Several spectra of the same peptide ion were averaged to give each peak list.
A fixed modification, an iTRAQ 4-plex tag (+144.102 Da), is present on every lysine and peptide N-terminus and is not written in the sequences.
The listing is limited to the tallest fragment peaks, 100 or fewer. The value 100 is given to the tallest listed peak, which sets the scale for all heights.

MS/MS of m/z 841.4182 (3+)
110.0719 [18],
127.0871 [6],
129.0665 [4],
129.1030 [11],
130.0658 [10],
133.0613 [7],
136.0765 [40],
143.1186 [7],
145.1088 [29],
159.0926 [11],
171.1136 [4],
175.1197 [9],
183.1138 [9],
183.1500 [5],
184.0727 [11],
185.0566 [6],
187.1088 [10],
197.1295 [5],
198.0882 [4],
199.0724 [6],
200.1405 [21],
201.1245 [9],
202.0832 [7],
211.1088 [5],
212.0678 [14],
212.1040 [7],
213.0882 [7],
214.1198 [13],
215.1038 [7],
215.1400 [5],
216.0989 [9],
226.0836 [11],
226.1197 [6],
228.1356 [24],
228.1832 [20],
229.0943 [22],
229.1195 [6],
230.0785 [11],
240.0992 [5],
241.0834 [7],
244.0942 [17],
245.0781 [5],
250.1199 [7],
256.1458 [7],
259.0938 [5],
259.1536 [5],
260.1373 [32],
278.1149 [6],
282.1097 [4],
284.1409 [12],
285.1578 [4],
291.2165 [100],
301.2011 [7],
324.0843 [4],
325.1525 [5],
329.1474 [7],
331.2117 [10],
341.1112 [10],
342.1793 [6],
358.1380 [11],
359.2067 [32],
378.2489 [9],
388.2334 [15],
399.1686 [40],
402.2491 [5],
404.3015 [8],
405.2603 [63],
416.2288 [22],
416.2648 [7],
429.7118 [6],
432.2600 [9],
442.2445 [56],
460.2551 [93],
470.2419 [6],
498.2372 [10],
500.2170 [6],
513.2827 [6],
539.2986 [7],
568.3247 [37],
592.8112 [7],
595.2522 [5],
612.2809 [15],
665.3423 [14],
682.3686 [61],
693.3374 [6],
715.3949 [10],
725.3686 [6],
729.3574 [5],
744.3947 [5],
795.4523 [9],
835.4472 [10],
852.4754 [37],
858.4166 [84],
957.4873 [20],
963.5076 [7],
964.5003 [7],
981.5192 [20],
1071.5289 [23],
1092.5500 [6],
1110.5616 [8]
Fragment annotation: [(291.2165, "y1"), (405.2603, "y2"), (568.3247, "y3"), (682.3686, "y4"), (795.4523, "y5"), (852.4754, "y6"), (981.5192, "y7"), (1110.5616, "y8"), (260.1373, "b1"), (359.2067, "b2"), (460.2551, "b3"), (858.4166, "b6"), (957.4873, "b7"), (1071.5289, "b8"), (388.2334, "y2-NH3"), (665.3423, "y4-NH3"), (963.5076, "y7-H2O"), (964.5003, "y7-NH3"), (1092.5500, "y8-H2O"), (442.2445, "b3-H2O"), (539.2986, "b4-H2O"), (331.2117, "a2"), (432.2600, "a3"), (143.1186, "int(GI-CO)"), (171.1136, "int(GI)"), (183.1138, "int(VT-H2O)"), (187.1088, "int(DV-CO)"), (200.1405, "int(NI-CO)"), (201.1245, "int(VT)"), (214.1198, "int(VN)"), (215.1038, "int(DV)"), (216.0989, "int(NE-CO)"), (226.0836, "int(NE-H2O)"), (228.1356, "int(NI)"), (229.0943, "int(NN)"), (241.0834, "int(EE-H2O)"), (244.0942, "int(NE)"), (250.1199, "int(NY-CO)"), (256.1458, "int(PW-CO)"), (259.0938, "int(EE)"), (278.1149, "int(NY)"), (284.1409, "int(PW)"), (285.1578, "int(GIN)"), (329.1474, "int(DVN)"), (342.1793, "int(NIN)"), (358.1380, "int(NNE)"), (399.1686, "int(PWD)"), (498.2372, "int(PWDV)"), (500.2170, "int(TPWD)"), (612.2809, "int(PWDVN)"), (725.3686, "int(PWDVNI)"), (136.0765, "imm. Y"), (159.0926, "imm. W"), (145.1088, "whole tag")]
Assignment: DVTPWDVNINNEEGINYNK
Reliability: secure
Not ruled out: none in contention
Modified residues: only the fixed ones; Formula: C105[13C]6H168N28[15N]2O37; Calculated monoisotopic mass: 2521.2329 Da; Intensity explained: 76%; Order taken from the database: P4-D6, I9-N11

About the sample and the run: Sampled organism(s): Plasmodium falciparum. Peptides were fragmented with HCD.